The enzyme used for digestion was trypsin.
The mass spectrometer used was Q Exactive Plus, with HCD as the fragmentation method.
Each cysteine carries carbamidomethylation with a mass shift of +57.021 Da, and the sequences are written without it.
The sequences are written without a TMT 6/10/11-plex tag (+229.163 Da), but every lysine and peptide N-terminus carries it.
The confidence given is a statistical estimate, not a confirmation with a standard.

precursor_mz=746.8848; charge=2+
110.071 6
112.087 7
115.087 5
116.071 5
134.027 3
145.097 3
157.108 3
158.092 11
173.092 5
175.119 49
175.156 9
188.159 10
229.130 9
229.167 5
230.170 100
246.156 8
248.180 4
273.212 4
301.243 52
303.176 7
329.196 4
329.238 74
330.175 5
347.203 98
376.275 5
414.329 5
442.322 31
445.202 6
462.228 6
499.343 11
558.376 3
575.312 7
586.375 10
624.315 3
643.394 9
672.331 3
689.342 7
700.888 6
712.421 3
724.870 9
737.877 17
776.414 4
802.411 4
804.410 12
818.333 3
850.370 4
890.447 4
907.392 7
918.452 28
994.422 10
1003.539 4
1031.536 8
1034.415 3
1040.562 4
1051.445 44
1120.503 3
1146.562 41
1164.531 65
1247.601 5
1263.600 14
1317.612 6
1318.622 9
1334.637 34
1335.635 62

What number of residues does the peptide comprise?
12 amino acid residues.

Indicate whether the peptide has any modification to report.
Yes. Mods: deamidation on N7.

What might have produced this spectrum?
VIGSGCN(+0.98)LDTAR
Confidence: 98%

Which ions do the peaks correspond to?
{"immonium R-NH3": 112.087, "TA-CO internal": 145.097, "y1-H2O": 157.108, "y1-NH3": 158.092, "TA internal": 173.092, "y1": 175.119, "y2-NH3": 229.130, "whole tag": 230.170, "y2": 246.156, "a1": 301.243, "y3-H2O": 329.196, "b1": 329.238, "y3-NH3": 330.175, "y3": 347.203, "a2": 414.329, "b2": 442.322, "y4-NH3": 445.202, "y4": 462.228, "b3": 499.343, "a4": 558.376, "y5": 575.312, "b4": 586.375, "b5": 643.394, "y6-H2O": 672.331, "prec-H2O 2+": 737.877, "y7": 850.370, "y8": 907.392, "b7": 918.452, "y9": 994.422, "a8": 1003.539, "b8": 1031.536, "y10-NH3": 1034.415, "y10": 1051.445, "b9": 1146.562, "y11": 1164.531, "b10": 1247.601}

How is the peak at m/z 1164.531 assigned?
The peak at m/z 1164.531 is the ion y11, which here means the last 11 residues (IGSGCNLDTAR), charge 1+.

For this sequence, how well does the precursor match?
The calculated m/z comes out at 746.8850, for an error of -0.3 ppm.

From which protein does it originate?
L-lactate dehydrogenase B chain (LDHB, P00337), residues 158 to 169.